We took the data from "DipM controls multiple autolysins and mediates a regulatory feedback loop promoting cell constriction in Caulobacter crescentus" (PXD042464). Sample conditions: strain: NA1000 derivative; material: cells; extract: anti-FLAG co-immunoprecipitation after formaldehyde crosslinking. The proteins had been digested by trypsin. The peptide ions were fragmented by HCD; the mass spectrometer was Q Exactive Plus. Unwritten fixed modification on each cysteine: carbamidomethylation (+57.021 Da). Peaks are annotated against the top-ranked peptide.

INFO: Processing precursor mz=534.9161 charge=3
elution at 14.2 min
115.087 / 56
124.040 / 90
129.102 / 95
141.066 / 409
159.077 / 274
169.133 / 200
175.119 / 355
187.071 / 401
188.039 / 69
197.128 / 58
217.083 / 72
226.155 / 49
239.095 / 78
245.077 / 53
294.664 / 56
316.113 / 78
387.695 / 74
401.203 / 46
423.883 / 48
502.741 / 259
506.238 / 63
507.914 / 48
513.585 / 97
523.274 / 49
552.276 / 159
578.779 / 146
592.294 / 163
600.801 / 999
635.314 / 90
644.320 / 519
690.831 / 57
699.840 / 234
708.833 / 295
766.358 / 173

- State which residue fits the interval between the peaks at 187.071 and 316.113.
  Measured gap 129.042 versus residue mass 129.043: a match to glutamate (E).

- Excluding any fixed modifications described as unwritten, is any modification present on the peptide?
  No reportable modification.

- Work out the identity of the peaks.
  159.08 (a2+), 169.13 (int. PV-CO), 175.12 (y1+), 187.07 (b2+), 197.13 (int. PV), 217.08 (int. ES), 245.08 (int. DE), 294.66 (y5++), 316.11 (b3+), 387.70 (y7++), 401.20 (int. VTEA), 502.74 (y9++), 552.28 (y10++), 592.29 (y11-NH3++), 600.80 (y11++), 635.31 (y12-H2O++), 644.32 (y12++), 699.84 (y13-H2O++), 708.83 (y13++), 766.36 (y14++)

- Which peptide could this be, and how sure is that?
  1. ADESPVTEADRAGER [high, 99%]

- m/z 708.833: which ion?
  Peak m/z 708.833 -> y13++: the last 13 residues (ESPVTEADRAGER), charge 2+.

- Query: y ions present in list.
  y1, y5, y7, y9, y10, y11, y12, y13 and y14.